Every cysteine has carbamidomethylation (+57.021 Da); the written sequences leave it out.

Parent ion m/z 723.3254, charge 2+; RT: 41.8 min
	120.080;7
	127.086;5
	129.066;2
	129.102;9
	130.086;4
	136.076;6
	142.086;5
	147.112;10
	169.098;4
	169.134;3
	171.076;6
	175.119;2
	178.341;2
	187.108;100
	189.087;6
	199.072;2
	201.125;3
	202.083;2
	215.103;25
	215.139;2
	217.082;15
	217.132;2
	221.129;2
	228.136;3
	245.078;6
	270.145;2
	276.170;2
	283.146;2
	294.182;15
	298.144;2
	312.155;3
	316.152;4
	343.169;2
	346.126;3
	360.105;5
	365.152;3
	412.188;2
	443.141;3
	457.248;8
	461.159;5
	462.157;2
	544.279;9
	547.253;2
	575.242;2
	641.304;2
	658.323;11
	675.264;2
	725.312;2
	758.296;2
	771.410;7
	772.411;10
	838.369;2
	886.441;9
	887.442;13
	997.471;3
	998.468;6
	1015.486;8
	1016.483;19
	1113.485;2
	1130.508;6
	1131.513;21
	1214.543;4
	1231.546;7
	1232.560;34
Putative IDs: {"DVTDEDLNSYFK": "99%"}
Modified residues: none
Share of listed intensity explained: 65%
Bonds covered: 10 of 11
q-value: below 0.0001
From protein: 3-hydroxyisobutyryl-CoA hydrolase, mitochondrial (Hibch, Q8QZS1)
Order taken from the database: D1-V2
Fragment annotation:
ion	m/z
imm. F	120.080
y(1)-H2O	129.102
y(1)-NH3	130.086
imm. Y	136.076
y(1)	147.112
a(2)	187.108
int(TD-CO)	189.087
int(TD-H2O)	199.072
int(VT)	201.125
int(NS)	202.083
b(2)	215.103
int(TD)	217.082
int(LN)	228.136
int(DE)	245.078
y(2)-H2O	276.170
y(2)	294.182
b(3)-H2O	298.144
b(3)	316.152
int(TDE)	346.126
int(DED)	360.105
y(3)	457.248
y(4)	544.279
y(5)-NH3	641.304
y(5)	658.323
y(6)	771.410
y(7)	886.441
y(8)-H2O	997.471
y(8)-NH3	998.468
y(8)	1015.486
y(9)-NH3	1113.485
y(9)	1130.508
y(10)-NH3	1214.543
y(10)	1231.546

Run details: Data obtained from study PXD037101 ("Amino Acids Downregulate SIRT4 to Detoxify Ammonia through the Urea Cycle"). This one is from Mus musculus. Conditions of this sample: material: liver; extract: carbamyl-lysine peptide immunoenrichment. The protein sample was treated with trypsin for digestion. MS/MS on Orbitrap Fusion Lumos, fragmentation by HCD.